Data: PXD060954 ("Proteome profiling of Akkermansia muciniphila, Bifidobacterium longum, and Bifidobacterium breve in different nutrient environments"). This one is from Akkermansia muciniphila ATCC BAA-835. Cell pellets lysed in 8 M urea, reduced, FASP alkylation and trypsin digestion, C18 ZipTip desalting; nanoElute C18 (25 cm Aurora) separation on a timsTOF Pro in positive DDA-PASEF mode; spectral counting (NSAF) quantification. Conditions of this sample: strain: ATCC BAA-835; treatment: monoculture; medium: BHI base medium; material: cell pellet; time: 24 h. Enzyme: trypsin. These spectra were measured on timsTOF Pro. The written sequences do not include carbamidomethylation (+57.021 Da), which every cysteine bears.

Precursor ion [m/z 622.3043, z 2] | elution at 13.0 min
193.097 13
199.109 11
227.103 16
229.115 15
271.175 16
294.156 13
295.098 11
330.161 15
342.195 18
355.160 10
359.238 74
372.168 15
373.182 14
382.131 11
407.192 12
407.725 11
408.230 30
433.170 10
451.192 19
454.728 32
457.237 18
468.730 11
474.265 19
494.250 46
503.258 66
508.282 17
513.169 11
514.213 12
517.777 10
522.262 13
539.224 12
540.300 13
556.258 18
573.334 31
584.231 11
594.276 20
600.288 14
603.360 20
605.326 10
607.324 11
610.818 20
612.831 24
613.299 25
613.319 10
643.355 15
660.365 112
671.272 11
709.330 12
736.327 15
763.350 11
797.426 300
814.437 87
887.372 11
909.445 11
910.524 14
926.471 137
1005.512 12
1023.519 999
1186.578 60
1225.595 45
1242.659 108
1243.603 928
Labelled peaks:
193.097 a2
199.109 internal PE-CO
227.103 internal PE
271.175 y2-NH3
359.238 y3
451.192 internal PEHS
454.728 y8-H2O++
457.237 y4-NH3
474.265 y4
503.258 y9-H2O++
573.334 y5
613.299 precursor-H2O++
660.365 y6
671.272 b6
797.426 y7
909.445 y8-NH3
926.471 y8
1005.512 y9-H2O
1023.519 y9
1186.578 y10
1243.603 precursor
Peptide matches:
#1 GYPEHSVDAIR (0.99)
Modified residues: none
Molecular formula: C54H82N16O18
Calculated monoisotopic mass: 1242.5993 Da
Error: -4.2 ppm
Intensity explained: 78%
Taxon: Akkermansia muciniphila
Neutral mass: 1242.594 Da
Cleavage: one end was not made by the enzyme
Order not fixed by the main ion series: A9-R11